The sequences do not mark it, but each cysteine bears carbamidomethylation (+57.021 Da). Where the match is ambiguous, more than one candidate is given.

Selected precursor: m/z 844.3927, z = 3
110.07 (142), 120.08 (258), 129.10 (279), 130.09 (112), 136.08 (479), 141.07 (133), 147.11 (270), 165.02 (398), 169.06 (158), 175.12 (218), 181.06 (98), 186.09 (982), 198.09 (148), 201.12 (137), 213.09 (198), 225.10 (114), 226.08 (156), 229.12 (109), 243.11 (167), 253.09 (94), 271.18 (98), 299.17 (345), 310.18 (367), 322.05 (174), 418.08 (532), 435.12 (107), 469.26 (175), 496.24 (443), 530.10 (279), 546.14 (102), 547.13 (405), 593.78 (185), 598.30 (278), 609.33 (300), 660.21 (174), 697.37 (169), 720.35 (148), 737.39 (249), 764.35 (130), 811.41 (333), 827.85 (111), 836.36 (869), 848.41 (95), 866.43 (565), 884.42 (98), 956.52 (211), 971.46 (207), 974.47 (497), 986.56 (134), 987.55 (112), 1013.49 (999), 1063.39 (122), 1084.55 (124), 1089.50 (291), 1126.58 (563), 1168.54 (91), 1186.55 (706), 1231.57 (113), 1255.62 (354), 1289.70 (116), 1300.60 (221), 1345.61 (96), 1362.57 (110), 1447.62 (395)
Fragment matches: 175.12 (y1 +R), 469.26 (y3 +FF), 598.30 (y4 +E), 697.37 (y5 +V), 811.41 (y6 +N), 974.47 (y7 +Y), 1089.50 (y8 +D), 1186.55 (y9 +P), 593.78 (y9^2), 1300.60 (y10 +N), 1447.62 (y11 +M[Oxidation]), 186.09 (b2 +AN), 299.17 (b3 +I), 884.42 (b8), 971.46 (b9 +S), 1084.55 (b10 +I), 1231.57 (b11 +M[Oxidation]), 1345.61 (b12 +N), 1168.54 (y9-H2O), 169.06 (b2-NH3), 866.43 (b8-H2O), 271.18 (a3), 201.12 (SI internal), 213.09 (PD internal), 225.10 (HD-CO internal), 229.12 (VE internal), 253.09 (HD internal), 110.07 (immonium H), 120.08 (immonium F), 136.08 (immonium Y)
Peptide call: ANIVAYHDSIM[Oxidation]NPDYNVEFFR (prob. 0.99)
Elemental formula: C114H163N29O35S | Calculated monoisotopic mass: 2530.1587 Da | Share of listed intensity explained: 47% | Species: Homo sapiens | Order taken from the database: A1-N2, V4-D8

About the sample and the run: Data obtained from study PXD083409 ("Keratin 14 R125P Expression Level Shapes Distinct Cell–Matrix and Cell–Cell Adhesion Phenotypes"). In terms of species, the sample is from Homo sapiens. Sample conditions: material: integrin adhesion complexes from keratinocytes; time: 72 h culture; extract: DTBP-crosslinked integrin adhesion complex isolation, in-gel trypsin digestion. Protease for the digest: trypsin. MS used: Q Exactive HF.